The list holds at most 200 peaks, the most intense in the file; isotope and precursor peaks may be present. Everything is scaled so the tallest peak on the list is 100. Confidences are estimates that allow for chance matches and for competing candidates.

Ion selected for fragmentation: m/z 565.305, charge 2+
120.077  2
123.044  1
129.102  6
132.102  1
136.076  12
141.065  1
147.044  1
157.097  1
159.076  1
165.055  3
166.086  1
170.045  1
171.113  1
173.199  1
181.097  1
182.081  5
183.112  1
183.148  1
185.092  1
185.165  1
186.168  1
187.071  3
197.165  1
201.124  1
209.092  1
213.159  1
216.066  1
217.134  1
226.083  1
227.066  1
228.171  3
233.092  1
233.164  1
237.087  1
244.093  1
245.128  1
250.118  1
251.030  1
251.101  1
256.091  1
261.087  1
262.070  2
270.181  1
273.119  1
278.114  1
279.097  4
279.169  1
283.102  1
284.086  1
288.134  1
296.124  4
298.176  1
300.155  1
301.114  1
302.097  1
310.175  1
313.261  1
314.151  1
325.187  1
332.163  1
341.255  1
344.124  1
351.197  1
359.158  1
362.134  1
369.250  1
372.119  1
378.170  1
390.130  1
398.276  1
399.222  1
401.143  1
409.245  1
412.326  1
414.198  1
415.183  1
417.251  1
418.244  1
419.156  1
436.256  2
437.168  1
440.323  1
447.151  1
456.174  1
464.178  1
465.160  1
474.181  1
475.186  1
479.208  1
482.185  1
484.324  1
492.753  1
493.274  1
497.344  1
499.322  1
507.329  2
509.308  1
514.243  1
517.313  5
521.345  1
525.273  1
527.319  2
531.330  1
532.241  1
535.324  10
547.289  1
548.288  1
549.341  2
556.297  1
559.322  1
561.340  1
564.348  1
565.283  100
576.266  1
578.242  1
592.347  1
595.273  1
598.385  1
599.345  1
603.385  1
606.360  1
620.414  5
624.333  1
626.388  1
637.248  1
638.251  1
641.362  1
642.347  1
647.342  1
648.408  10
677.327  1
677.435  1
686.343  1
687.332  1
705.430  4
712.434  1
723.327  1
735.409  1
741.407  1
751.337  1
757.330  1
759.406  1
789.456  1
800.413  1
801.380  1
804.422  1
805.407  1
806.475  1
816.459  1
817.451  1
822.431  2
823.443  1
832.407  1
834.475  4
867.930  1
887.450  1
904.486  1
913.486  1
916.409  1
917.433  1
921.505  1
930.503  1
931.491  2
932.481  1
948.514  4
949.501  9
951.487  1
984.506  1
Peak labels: immonium Y 136.08, b6+ 648.41, b5+ 535.32, y1+ 182.08, b5-H2O+ 517.31, a6+ 620.41, y2+ 296.12, b8+ 834.48, b9+ 948.51, b7+ 705.43, y2-NH3+ 279.10, internal GE 187.07, internal VK 228.17, a5+ 507.33, b4+ 436.26, b9-NH3+ 931.49, y7+ 822.43, internal VL-CO 185.17, internal GEN 301.11, b2+ 209.09, internal KVL 341.26, internal GE-CO 159.08, b8-H2O+ 816.46, y7-NH3+ 805.41, a8+ 806.48, y4-H2O+ 464.18, y4-NH3+ 465.16, y5-NH3+ 578.24, a7+ 677.44, internal VL 213.16, internal KVLG 398.28, y5+ 595.27, a2+ 181.10, y2-H2O+ 278.11, internal VLGE 399.22, internal LGEN 414.20, y4+ 482.19, internal LGE 300.16, internal VLG 270.18, b9-H2O+ 930.50, y7-H2O+ 804.42, internal EN 244.09, internal GEN-H2O 283.10, b8-NH3+ 817.45, y8+ 921.51, parent-H2O++ 556.30, b4-H2O+ 418.24, internal VKVL 440.32, internal EN-H2O 226.08, internal LG 171.11, internal VL-CO M+1 186.17
Suggested sequence: (-17.03)-QPVKVLGENY - almost certain
Elemental formula: C52H80N12O16
Calculated mass: 1128.5815 Da
Share of listed intensity explained: 37%
Cleavages seen: 8 of 9
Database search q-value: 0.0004
Source protein: 116 kDa U5 small nuclear ribonucleoprotein component (EFTUD2, Q15029)
Species: Homo sapiens
Measured neutral mass: 1128.595 Da
Likely co-fragmented peptide: FPSIYDVKY (2+), giving b2+ 245.13, y2+ 310.18, b3+ 332.16, y3+ 409.25, y5+ 687.33, y7+ 887.45, y8+ 984.51

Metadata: This one is from Homo sapiens. Protease treatment was omitted before the peptides were measured. Measurements were performed with Q Exactive as the instrument.